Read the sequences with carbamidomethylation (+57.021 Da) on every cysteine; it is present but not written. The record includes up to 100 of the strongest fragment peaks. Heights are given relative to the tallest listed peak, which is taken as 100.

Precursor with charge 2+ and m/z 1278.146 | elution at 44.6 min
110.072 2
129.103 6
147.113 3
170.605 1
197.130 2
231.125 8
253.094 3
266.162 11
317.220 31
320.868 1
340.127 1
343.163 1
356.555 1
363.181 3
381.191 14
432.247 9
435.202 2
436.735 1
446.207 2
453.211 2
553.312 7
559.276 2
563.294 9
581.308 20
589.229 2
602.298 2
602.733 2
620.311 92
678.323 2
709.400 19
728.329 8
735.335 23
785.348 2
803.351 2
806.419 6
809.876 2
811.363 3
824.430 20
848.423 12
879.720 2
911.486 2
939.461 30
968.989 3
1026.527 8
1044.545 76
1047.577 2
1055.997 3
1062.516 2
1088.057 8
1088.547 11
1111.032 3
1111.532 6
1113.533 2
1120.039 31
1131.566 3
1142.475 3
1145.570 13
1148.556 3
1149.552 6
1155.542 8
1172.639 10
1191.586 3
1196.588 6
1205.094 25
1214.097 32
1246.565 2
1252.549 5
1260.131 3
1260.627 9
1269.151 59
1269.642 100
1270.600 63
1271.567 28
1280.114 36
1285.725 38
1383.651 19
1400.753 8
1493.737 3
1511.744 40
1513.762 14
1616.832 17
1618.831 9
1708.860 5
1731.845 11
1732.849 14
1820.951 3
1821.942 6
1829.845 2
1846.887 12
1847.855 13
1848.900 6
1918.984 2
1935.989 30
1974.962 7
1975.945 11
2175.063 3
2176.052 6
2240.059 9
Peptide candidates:
1. KHDSIKDDSEDLKPVIDGMDGIK (confidence 99%)
Formula: C108H179N29O40S | Protein match: Protein kinase C zeta type (PRKCZ, Q05513) | Protein positions: 220-242 | Residues the ladder does not order: S4-I5, S9-E10, P14-V15
Matched peaks: 110.072 [imm. H] | 129.103 [y1-H2O] | 147.113 [y1] | 197.130 [int. PV] | 253.094 [int. HD] | 266.162 [b2] | 317.220 [y3] | 340.127 [int. HDS] | 363.181 [b3-H2O] | 381.191 [b3] | 432.247 [y4] | 453.211 [int. HDSI] | 553.312 [a5] | 563.294 [y5] | 581.308 [b5] | 602.298 [y6-H2O] | 620.311 [y6] | 709.400 [b6] | 735.335 [y7] | 806.419 [b7-H2O] | 824.430 [b7] | 848.423 [y8] | 939.461 [b8] | 1026.527 [y10-H2O] | 1044.545 [y10] | 1062.516 [b19²⁺] | 1088.057 [y20²⁺] | 1111.032 [b20-H2O²⁺] | 1111.532 [b20-NH3²⁺] | 1120.039 [b20²⁺] | 1145.570 [y21²⁺] | 1148.556 [b21²⁺] | 1155.542 [b10] | 1172.639 [y11] | 1196.588 [b22-NH3²⁺] | 1205.094 [b22²⁺] | 1214.097 [y22²⁺] | 1252.549 [b11-H2O] | 1269.151 [precursor-H2O²⁺] | 1269.642 [precursor-NH3²⁺] | 1285.725 [y12] | 1383.651 [b12] | 1400.753 [y13] | 1493.737 [b13-H2O] | 1511.744 [b13] | 1616.832 [y15] | 1731.845 [y16] | 1732.849 [y16 isotope] | 1820.951 [b16] | 1821.942 [b16 isotope] | 1829.845 [y17-NH3] | 1846.887 [y17] | 1935.989 [b17] | 1974.962 [y18]

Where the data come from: The sample was taken from Homo sapiens. The sample was digested using trypsin. Precursors were fragmented using HCD.